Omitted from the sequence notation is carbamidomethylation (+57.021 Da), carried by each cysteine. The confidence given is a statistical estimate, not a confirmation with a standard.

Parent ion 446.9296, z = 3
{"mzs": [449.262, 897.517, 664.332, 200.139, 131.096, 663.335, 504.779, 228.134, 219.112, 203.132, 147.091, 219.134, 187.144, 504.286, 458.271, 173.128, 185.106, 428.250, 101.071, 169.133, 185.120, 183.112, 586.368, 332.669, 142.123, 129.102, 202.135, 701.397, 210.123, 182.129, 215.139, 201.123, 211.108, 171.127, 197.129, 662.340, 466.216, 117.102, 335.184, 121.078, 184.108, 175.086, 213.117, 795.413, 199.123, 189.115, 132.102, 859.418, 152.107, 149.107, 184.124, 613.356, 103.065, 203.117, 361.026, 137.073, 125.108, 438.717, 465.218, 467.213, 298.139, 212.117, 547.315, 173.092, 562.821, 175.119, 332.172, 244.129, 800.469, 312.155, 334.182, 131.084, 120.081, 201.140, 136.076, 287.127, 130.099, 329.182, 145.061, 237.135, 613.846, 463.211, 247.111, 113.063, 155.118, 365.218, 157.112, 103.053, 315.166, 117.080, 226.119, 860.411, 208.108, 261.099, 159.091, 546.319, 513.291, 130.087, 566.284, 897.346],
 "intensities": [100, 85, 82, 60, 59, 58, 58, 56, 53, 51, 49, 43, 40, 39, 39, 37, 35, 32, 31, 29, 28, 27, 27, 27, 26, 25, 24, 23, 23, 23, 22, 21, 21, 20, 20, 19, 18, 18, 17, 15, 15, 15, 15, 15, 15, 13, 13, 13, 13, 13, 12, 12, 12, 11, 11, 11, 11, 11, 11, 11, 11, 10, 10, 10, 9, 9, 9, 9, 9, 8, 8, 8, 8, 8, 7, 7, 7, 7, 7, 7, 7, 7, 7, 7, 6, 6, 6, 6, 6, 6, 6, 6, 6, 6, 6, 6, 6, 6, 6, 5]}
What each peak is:
175.119	y1 +R
458.271	y4 +PVS
586.368	y5 +K
701.397	y6 +D
800.469	y7 +V
897.517	y8 +P
449.262	y8++
513.291	y9++ +Q
562.821	y10++ +V
215.139	b2 +LT
504.286	y9-H2O++
504.779	y9-NH3++
197.129	b2-H2O
187.144	a2
312.155	int PVD
329.182	int TVQ
101.071	immonium Q
ID: LTVQPVDKPVSR
Confidence: 99%
Mods: none | Chemical formula: C59H103N17O18 | Calculated monoisotopic mass: 1337.7667 Da | Error: +0.2 ppm | Intensity explained: 26% | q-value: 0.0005

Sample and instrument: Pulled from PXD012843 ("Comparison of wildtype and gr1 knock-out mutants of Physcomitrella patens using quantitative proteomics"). Material from Physcomitrium patens was analysed. Recorded for this sample: material: protonema; treatment: low light; mixed genotypes: wild type background (plastid roGFP2 sensor line) and gr1 knockout. Digestion of the proteins employed trypsin. Which instrument and fragmentation? Q Exactive and HCD.